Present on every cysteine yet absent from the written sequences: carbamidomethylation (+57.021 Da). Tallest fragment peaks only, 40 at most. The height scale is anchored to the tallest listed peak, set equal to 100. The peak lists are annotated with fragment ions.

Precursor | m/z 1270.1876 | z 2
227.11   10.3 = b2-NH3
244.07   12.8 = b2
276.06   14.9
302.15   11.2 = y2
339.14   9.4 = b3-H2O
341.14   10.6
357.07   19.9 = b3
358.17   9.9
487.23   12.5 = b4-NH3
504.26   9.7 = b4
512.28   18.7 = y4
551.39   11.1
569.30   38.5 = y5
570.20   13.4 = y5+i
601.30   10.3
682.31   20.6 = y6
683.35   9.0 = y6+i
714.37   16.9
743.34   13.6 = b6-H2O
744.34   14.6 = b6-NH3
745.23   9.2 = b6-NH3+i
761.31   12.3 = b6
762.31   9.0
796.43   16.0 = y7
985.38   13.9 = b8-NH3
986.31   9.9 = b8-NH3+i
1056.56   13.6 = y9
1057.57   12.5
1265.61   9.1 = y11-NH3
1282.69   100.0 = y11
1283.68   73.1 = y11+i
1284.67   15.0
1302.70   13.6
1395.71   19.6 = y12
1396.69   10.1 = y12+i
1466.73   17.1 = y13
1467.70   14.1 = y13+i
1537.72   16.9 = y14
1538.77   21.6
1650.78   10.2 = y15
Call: QDIFQEQLAAIPEFLNIGPLFK(+8)
Confidence: near certain
Other contenders: none in contention
Modifications: a heavy SILAC label on K22
Chemical formula: C114[13C]6H183N25[15N]2O33
Intensity explained: 79%
Protein's organism: Homo sapiens

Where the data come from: Sample species: Homo sapiens. Mass spectrometer: Orbitrap Fusion. Fragment m/z values are accurate only to about 0.5.